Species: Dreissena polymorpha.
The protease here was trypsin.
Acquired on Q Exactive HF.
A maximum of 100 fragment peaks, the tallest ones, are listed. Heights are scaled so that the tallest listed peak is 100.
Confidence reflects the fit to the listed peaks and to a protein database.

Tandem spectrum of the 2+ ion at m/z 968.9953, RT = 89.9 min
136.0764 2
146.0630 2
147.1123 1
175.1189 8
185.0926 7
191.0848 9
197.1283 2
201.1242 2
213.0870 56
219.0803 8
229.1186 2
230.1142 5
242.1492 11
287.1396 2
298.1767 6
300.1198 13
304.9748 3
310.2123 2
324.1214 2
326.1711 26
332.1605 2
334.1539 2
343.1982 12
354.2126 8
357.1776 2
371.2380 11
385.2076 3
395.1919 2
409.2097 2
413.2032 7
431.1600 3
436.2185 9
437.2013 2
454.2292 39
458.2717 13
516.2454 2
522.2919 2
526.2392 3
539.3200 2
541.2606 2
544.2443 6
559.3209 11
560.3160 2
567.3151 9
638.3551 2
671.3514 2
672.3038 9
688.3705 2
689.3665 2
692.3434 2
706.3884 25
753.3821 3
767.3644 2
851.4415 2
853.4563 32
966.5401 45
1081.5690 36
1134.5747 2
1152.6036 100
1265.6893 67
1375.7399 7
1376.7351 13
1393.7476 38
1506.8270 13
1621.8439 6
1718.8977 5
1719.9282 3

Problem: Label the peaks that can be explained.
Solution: 175.12 is y1, 371.24 is y3, 458.27 is y4, 559.32 is y5, 706.39 is y6, 853.46 is y7, 966.54 is y8, 1081.57 is y9, 1152.60 is y10, 1265.69 is y11, 1393.75 is y12, 1506.83 is y13, 1718.90 is y15, 219.08 is b2, 431.16 is b4, 544.24 is b5, 672.30 is b6, 354.21 is y3-NH3, 689.37 is y6-NH3, 1375.74 is y12-H2O, 851.44 is y15-NH3++, 191.08 is a2, 516.25 is a5, 185.09 is int SP, 197.13 is int PV, 201.12 is int DL-CO, 213.09 is int PD, 229.12 is int DL, 242.15 is int LQ, 300.12 is int SPD, 326.17 is int PDL, 357.18 is int DLQ, 385.21 is int TSPV, 413.20 is int SPDL, 454.23 is int PDLQ, 567.32 is int PDLQI, 638.36 is int PDLQIA

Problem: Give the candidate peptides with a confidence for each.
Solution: MSPDLQIADLFFTSPVR
Estimated probability: 99%

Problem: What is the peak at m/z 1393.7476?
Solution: m/z 1393.7476 represents y12, namely the last 12 residues (QIADLFFTSPVR), charge 1+.

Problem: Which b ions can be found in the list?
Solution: b2, b4, b5 and b6.